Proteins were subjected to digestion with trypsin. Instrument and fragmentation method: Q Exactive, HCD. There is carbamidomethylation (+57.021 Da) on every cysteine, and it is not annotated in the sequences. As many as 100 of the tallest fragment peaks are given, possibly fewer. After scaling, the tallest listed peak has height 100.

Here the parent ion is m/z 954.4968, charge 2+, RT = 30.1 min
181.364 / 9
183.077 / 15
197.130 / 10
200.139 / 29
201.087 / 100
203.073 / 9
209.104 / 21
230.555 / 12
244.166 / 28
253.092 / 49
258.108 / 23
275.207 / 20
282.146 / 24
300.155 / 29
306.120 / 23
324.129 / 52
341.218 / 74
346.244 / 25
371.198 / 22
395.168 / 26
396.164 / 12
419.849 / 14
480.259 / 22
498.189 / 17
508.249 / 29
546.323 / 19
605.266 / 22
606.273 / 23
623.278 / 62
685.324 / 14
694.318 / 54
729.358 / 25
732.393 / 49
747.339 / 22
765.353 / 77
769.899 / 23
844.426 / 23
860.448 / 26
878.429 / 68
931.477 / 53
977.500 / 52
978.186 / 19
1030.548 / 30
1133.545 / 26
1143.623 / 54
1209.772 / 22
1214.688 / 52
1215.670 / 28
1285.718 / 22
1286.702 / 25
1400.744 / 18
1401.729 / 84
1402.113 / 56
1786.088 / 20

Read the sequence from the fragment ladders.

A precursor at m/z 954.4968 with charge 2+ means a neutral mass of 1906.979 Da.

Series: y; read from: C-terminus; start: water plus a proton (19.018):
y2 275.207: +256.189 = maybe K + K
y3 346.244: +71.037 = A
y5 546.323: +200.079 = a gap that fits A + E (order open)
y? 732.393: +186.070 = a gap that fits W, or A + D, or E + G (order open)
y? 860.448: +128.055 = Q
y? 931.477: +71.029 = A
y? 1030.548: +99.071 = V
y? 1143.623: +113.075 = L/I
y? 1400.744: +257.121 = a gap that fits A + W, or E + K, or E + Q (order open)
From the end of the y ladder to the whole peptide (MH+): 507.24 = a gap that this step does not resolve

b ladder as read from the N-terminus, with a proton (1.007) as the base:
b2 201.087: +200.080 = a gap that fits A + E (order open)
b3 300.155: +99.068 = V
b4 371.198: +71.043 = A
b5 508.249: +137.051 = H
b6 623.278: +115.029 = D
b7 694.318: +71.040 = A
b8 765.353: +71.035 = A
b9 878.429: +113.076 = L/I
b10 977.500: +99.071 = V

That gives [200.080]VAHDAALVAQ[186.070][200.079]A[256.189]; these steps do not settle the rest. Each L may be isoleucine.

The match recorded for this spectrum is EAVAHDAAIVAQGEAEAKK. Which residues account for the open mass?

Gap 200.080 -> EA (200.080)
Gap 186.070 -> GE (186.064)
Gap 200.079 -> AE (200.080)
Gap 256.189 -> KK (256.190)
Calculated mass 1906.975 Da; observed 1906.979 Da.

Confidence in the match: 0.99
Peak labels:
183.077 b2-H2O
200.139 AK internal
201.087 b2
209.104 AH internal
253.092 HD internal
258.108 DAA internal
275.207 y2
282.146 b3-H2O
300.155 b3
324.129 AHD internal
346.244 y3
371.198 b4
395.168 AHDA internal
480.259 b10-H2O²⁺
508.249 b5
546.323 y5
605.266 b6-H2O
623.278 b6
694.318 b7
732.393 y7
747.339 b8-H2O
765.353 b8
860.448 y8
878.429 b9
931.477 y9
977.500 b10
1030.548 y10
1143.623 y11
1214.688 y12
1285.718 y13
1400.744 y14